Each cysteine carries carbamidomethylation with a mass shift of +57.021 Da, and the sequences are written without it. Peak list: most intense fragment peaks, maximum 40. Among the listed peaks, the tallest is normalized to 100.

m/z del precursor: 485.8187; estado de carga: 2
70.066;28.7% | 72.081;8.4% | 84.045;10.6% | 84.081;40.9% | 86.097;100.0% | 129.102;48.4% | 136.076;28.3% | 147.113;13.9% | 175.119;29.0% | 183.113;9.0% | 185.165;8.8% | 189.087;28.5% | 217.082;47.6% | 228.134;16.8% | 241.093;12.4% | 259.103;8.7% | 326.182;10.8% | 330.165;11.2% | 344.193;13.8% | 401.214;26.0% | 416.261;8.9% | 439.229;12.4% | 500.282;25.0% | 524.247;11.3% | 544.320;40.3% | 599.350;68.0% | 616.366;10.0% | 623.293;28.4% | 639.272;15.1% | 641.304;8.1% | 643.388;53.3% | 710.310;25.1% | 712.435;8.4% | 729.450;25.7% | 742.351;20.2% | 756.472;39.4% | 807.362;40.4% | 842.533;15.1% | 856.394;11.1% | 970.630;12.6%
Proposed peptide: KLLVEQIK - 99%
Modifications: none | Calculated monoisotopic mass: 969.6223 Da | Precursor mass error: +0.6 ppm | Bonds covered: 4 of 7 | Protein's organism: Nitrososphaera viennensis | Observed mass: 969.623 Da | Order not shown by the fragments: V4-I7
Explained peaks: [(86.097, "imm L/I"), (599.350, "y5-NH3"), (129.102, "y1-H2O"), (84.081, "imm K-NH3"), (729.450, "y6"), (842.533, "y7"), (147.113, "y1"), (970.630, "precursor"), (84.045, "imm E-H2O"), (616.366, "y5"), (72.081, "imm V"), (712.435, "y6-NH3")]

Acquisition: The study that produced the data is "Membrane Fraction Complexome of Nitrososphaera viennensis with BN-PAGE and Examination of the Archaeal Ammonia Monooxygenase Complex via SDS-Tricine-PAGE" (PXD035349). Sample origin: Nitrososphaera viennensis EN76. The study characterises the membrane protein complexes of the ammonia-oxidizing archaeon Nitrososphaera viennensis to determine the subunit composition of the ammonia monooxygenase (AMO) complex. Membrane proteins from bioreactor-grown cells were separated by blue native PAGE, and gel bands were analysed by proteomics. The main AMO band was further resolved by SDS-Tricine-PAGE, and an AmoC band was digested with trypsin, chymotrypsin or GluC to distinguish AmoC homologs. The sample: strain: EN76; material: membrane fraction; medium: freshwater medium with ammonium chloride and pyruvate; setting: continuous bioreactor culture; extract: n-dodecyl-beta-D-maltoside solubilised membrane proteins, gel bands. Digest: trypsin. Instrument | Q Exactive HF. Multiply charged fragments may be listed at their singly charged m/z, since the data were charge-deconvoluted.